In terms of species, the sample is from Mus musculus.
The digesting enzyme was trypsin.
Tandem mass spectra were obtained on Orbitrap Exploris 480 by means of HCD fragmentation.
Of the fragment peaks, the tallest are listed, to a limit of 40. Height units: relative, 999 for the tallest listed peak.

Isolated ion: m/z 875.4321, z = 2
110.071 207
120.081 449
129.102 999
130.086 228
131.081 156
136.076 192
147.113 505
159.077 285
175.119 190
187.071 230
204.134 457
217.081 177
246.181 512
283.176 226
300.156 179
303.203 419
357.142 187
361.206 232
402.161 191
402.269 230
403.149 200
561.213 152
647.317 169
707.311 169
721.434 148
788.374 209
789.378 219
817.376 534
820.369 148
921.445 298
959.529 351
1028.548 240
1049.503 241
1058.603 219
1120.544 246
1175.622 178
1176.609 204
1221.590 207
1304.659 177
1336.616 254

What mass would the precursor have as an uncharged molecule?
The m/z less the proton mass (1.00728), all multiplied by 2, is 1748.850 Da.

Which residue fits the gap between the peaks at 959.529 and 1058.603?
They sit 99.074 apart, and that matches valine (V) (residue mass 99.068).

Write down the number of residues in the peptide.
17 residues.

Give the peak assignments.
147.113 y1 +K, 204.134 y2 +G, 303.203 y3 +V, 402.269 y4 +V, 959.529 y9, 1058.603 y10 +V, 1304.659 y12 +DM, 159.077 b2 +SA, 561.213 b6, 129.102 y1-H2O, 130.086 y1-NH3, 357.142 b4-H2O, 131.081 a2

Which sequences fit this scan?
SATDADMVNSGWLVVGK
Assignment confidence: probable, 90%

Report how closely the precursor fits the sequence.
The expected m/z is 875.4274, making the error +5.3 ppm.

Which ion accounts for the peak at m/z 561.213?
The ion observed at m/z 561.213 is b6. It represents the first 6 residues (SATDAD), charge 1+.